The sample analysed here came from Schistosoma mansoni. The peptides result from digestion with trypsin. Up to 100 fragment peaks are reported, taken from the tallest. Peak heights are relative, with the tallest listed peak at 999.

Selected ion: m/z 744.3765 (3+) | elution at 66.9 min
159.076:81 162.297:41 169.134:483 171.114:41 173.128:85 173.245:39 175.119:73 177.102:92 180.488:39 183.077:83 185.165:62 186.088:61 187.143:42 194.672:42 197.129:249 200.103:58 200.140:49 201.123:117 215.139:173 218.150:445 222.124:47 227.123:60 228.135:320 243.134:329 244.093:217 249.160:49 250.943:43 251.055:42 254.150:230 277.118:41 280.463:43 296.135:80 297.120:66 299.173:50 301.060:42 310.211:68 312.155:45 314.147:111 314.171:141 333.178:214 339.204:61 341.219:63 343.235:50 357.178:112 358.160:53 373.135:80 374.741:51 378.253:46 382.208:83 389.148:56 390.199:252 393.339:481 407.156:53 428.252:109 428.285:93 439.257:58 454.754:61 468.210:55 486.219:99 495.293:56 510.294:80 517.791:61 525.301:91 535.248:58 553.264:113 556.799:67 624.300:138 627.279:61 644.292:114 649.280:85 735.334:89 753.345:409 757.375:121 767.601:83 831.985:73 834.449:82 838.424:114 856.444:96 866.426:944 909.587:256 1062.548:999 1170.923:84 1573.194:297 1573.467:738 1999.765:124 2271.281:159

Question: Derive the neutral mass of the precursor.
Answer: Mass (neutral) 2230.108 Da, computed as (m/z − 1.00728) × 3.

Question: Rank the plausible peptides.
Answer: {"GTLEDQIVQANPVLEAYGN[Deamidated]AK": "very high, 99%"}

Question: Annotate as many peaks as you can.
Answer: y2 = 218.150; y3 = 333.178; y4 = 390.199; y5 = 553.264; y6 = 624.300; y7 = 753.345; y8 = 866.426; y10 = 1062.548; b2 = 159.076; b6 = 644.292; b7 = 757.375; b8 = 856.444; y2-H2O = 200.140; y2-NH3 = 201.123; y7-H2O = 735.334; b3-H2O = 254.150; b8-H2O = 838.424; internal-GN[Deamidated]A = 244.093; internal-VQA = 299.173; internal-PVL = 310.211; internal-QAN = 314.147; internal-LEA = 314.171; internal-QIV = 341.219; internal-DQI = 357.178; internal-LED = 358.160; internal-EDQ = 373.135; internal-ANPV = 382.208; internal-AYGN[Deamidated] = 407.156; internal-PVLE = 439.257; internal-LEDQ = 486.219; internal-PVLEA = 510.294

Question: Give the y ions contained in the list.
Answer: y2, y3, y4, y5, y6, y7, y8 and y10.

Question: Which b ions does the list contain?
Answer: b2, b6, b7 and b8.

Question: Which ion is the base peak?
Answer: The m/z 1062.548 peak is y10, meaning the last 10 residues (PVLEAYGNAK), charge 1+.